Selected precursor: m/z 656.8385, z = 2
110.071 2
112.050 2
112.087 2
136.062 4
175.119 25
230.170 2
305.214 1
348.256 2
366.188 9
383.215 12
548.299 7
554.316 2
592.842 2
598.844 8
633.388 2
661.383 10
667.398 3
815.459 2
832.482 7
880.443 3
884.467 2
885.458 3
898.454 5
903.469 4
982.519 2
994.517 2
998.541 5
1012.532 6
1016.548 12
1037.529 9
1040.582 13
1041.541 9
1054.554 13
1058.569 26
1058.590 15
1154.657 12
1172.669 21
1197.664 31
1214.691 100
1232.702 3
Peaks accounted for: 175.119 is y1 +R, 548.299 is b3 +[TMTpro]-GGE, 661.383 is b4 +L, 815.459 is b6 +PG, 554.316 is y5-98, 667.398 is y6-98, 884.467 is b7-98, 1040.582 is b8-98, 633.388 is a4, 112.087 is R-17 immonium, 305.214 is cleaved tag
Peptide: [TMTpro]-GGELPGS[Phospho]RR
Assignment confidence: 99%
Formula: C45[13C]7H91N16[15N]2O19P
Mass error: +0.3 ppm
Bond coverage: 4 of 8
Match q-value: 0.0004
From protein: PHD finger protein 24 (Phf24, A0A8I6GMB9)
Organism: Rattus norvegicus
Observed mass: 1311.662 Da
Order not fixed by the main ion series: G1-E3, P5-G6, S7-R8

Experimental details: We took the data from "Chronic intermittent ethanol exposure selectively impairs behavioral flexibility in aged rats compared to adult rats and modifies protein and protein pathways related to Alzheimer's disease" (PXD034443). Organism: Rattus norvegicus. Sample conditions: material: hippocampus; time: aged (70 weeks old at start); extract: phosphopeptide enrichment; tmt mix: ethanol gavage and water gavage rats; fraction: 4. Digestion enzyme: trypsin. Note that the instrument was Q Exactive HF.